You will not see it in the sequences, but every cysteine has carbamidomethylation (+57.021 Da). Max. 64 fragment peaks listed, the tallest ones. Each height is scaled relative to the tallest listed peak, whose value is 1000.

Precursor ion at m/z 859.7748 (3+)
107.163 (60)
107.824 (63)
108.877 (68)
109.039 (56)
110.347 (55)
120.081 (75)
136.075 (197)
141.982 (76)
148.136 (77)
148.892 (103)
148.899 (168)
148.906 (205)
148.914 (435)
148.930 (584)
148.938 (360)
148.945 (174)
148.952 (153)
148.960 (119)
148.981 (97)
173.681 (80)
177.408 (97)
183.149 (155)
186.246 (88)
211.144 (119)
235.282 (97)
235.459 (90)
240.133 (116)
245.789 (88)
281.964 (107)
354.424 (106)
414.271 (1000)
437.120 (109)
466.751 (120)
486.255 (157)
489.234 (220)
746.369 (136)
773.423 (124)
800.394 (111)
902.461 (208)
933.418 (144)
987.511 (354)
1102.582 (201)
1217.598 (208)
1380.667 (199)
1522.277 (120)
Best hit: EKIDPYLQPLYDSLEDMIPAVK
Probability: 90%
Could also be: none close
PTMs: none
Formula: C118H185N25O37S
Precursor error: -2.3 ppm
Explained intensity: 41%
Cleavages seen: 9 of 21
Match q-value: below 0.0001
Stretches of unproven order: E1-D4, P5-Y6, L7-Q8, P9-L10, S13-L14, D16-I18, P19-K22
Fragment annotation: immonium Y (136.075) | b2-H2O (240.133) | y4 (414.271) | b4 (486.255) | IDPY internal (489.234) | b6 (746.369) | y7 (773.423) | y8 (902.461) | b8 (987.511) | y10 (1102.582) | y11 (1217.598) | y12 (1380.667)

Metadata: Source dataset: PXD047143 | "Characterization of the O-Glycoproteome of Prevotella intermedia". Sample source (organism): Prevotella intermedia ATCC 25611 = DSM 20706. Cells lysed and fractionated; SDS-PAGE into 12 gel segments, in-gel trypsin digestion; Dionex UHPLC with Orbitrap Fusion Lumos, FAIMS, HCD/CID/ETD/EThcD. Conditions of this sample: strain: ATCC 25611. Enzyme used for proteolysis: trypsin. MS used: Orbitrap Fusion Lumos.